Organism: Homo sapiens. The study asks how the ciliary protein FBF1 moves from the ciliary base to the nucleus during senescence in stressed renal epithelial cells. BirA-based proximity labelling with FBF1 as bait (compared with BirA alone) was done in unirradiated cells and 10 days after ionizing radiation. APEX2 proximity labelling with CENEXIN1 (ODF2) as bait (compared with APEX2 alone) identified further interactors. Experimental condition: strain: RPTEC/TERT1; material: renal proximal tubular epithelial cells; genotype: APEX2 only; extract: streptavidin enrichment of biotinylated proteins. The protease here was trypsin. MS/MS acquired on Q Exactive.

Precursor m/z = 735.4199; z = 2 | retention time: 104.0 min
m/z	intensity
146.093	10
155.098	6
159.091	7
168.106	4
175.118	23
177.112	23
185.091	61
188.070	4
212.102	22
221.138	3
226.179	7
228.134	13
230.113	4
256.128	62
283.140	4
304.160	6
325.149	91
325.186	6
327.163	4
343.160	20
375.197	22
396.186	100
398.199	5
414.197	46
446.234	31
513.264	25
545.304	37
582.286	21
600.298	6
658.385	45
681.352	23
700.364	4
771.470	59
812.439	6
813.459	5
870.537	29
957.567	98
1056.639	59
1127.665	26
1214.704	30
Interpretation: [+42.0106]-AAASAVSVLLVAAER
Confidence: very strong, 99%
Also possible: none close
Molecular formula: C64H112N18O21
Intensity explained: 91%
Bond coverage: 13 of 14
Protein's organism: Homo sapiens
Measured neutral mass: 1468.825 Da
Residues the ladder does not order: A1-A2
Labelled peaks:
175.118 y1 +R
304.160 y2 +E
375.197 y3 +A
446.234 y4 +A
545.304 y5 +V
658.385 y6 +L
771.470 y7 +L
870.537 y8 +V
957.567 y9 +S
1056.639 y10 +V
1127.665 y11 +A
1214.704 y12 +S
185.091 b2 +[+42.0106]-AA
256.128 b3 +A
343.160 b4 +S
414.197 b5 +A
513.264 b6 +V
600.298 b7 +S
325.149 b4-H2O
396.186 b5-H2O
582.286 b7-H2O
681.352 b8-H2O
228.134 a3
212.102 int(AAS-H2O)
230.113 int(AAS)